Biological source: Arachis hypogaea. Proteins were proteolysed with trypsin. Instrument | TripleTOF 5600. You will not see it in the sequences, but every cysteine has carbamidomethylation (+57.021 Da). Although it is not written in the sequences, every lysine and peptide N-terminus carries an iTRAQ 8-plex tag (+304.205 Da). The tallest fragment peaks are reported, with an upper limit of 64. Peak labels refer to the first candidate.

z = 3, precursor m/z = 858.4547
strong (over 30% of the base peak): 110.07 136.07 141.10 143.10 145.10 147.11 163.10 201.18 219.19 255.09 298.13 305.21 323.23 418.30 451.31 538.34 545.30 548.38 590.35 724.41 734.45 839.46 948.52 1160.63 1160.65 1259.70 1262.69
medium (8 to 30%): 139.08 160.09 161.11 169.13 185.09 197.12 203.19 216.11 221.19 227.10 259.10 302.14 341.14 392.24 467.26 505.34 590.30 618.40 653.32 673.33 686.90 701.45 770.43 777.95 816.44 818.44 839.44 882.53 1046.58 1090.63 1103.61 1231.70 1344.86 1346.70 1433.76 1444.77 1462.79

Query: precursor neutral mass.
2572.342 Da. Working: subtract the proton mass 1.00728 from the m/z, then multiply by 3.

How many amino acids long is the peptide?
Length: 18 residues.

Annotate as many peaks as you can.
y1 451.31; b9 1262.69; imm H 110.07; y2 548.38; y4 734.45; y6 948.52; imm Y 136.07; b3 618.40; b11-H2O 1444.77; b2 505.34; b1 392.24; b11 1462.79; b4-H2O 701.45; b5 882.53

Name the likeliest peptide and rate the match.
#1 SILTYHDGATVYVDGEPK - confident

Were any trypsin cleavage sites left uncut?
None were missed.

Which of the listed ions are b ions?
b1, b2, b3, b5, b9 and b11.